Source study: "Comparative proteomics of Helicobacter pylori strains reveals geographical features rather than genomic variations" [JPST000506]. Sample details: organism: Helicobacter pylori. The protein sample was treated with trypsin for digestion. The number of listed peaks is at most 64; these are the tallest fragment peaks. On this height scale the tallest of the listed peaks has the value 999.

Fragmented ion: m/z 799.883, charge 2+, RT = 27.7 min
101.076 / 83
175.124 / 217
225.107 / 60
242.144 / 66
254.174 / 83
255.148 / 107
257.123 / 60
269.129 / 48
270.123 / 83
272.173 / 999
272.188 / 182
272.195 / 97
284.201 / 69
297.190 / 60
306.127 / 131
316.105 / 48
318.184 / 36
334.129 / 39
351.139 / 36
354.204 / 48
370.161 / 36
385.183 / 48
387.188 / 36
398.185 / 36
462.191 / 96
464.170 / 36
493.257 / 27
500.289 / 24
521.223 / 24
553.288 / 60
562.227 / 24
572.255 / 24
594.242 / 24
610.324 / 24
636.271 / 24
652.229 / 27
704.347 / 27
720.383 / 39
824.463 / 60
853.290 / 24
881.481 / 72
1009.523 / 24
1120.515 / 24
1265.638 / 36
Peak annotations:
| m/z | ion |
|---|---|
| 175.124 | y1 |
| 272.173 | y2 |
| 387.188 | y3 |
| 500.289 | y4 |
| 824.463 | y8 |
| 881.481 | y9 |
| 1009.523 | y10 |
| 1265.638 | y12 |
| 334.129 | b2 |
| 462.191 | b3 |
| 255.148 | y2-17 |
| 370.161 | y3-17 |
| 270.123 | b2-64 |
| 316.105 | b2-18 |
| 398.185 | b3-64 |
| 306.127 | a2 |
| 257.123 | internal QQ |
| 269.129 | internal GPGG |
| 284.201 | internal GII |
| 385.183 | internal QQQ |
Assignment: M[+15.9949]WQQQGPGGIIDPR
Estimated confidence: near certain
Other candidates: none in contention
Elemental formula: C69H107N21O21S
Share of listed intensity explained: 66%
Cleavages seen: 9 of 13
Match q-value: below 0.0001
Taxon: Helicobacter pylori
Stretches of unproven order: M1-W2, P7-I10